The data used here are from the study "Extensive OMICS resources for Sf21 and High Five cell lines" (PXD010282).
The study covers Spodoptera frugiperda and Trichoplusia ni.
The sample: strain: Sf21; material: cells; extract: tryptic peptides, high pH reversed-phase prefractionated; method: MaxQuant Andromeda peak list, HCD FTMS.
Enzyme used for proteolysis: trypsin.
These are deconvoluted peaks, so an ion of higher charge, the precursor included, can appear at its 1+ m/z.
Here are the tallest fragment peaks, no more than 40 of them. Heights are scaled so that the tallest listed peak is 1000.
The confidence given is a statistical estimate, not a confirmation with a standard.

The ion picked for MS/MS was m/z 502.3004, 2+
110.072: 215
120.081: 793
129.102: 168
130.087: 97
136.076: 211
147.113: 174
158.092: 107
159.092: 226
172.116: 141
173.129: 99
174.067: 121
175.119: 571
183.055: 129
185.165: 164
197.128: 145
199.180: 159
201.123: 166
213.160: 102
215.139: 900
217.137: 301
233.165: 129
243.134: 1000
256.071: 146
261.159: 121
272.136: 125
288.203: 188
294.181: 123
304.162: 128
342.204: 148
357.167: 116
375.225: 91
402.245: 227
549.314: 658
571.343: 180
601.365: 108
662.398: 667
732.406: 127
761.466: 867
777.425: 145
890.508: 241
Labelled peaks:
120.08 Imm-F
158.09 y1-NH3
175.12 y1
185.17 internal VL-CO
213.16 internal VL
215.14 a2
233.17 internal LF-CO
243.13 b2
261.16 internal LF
272.14 y2-NH3
342.20 b3
402.25 y3
549.31 y4
662.40 y5
761.47 y6
890.51 y7
Possible sequences:
1) LEVLFLNR (almost certain, 99%)
Elemental formula: C47H78N12O12
Precursor mass error: +0.0 ppm
Intensity explained: 65%
Measured neutral mass: 1002.586 Da